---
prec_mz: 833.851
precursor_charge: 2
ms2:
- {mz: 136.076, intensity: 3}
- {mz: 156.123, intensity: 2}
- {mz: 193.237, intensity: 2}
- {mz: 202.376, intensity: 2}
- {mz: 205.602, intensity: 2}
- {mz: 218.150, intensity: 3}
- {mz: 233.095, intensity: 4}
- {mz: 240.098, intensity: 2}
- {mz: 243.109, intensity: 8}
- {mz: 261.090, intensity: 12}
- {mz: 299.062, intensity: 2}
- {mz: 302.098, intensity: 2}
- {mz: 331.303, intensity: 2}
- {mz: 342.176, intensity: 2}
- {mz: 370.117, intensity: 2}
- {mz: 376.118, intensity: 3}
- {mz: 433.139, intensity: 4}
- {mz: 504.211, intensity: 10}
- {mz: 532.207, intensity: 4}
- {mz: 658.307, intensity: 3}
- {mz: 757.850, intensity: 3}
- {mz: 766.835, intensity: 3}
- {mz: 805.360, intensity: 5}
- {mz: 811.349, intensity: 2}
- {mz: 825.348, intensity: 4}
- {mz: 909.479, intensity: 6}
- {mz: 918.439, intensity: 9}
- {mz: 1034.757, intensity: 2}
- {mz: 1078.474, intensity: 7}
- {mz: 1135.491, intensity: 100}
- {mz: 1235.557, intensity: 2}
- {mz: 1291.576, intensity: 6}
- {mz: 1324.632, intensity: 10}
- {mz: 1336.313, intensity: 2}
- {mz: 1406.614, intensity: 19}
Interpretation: MEDGVGC(+57.02)LET(+27.99)AEEAK [0.85]
Molecular formula: C66H107N17O29S2
Calculated mass: 1665.6862 Da
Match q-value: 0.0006
From protein: Myosin-9 (Myh9, Q8VDD5)
Position in protein: 1373-1387
Organism: Mus musculus
Observed mass: 1665.687 Da
Annotated peaks: 218.150 y2, 805.360 y7, 918.439 y8, 1078.474 y9, 1135.491 y10, 1291.576 y12, 1406.614 y13, 261.090 b2, 376.118 b3, 433.139 b4, 532.207 b5, 658.307 y6-H2O, 233.095 a2, 504.211 a5, 302.098 internal EDG

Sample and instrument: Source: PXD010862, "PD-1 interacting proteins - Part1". The sample originates from Mus musculus. Recorded for this sample: material: CD4+ effector T cells; extract: Strep-Tactin affinity purification of PD-1 complexes. Cleaved with trypsin. Source instrument: Orbitrap Fusion Lumos. Fragment peaks have been charge-reduced to 1+ wherever their charge could be determined.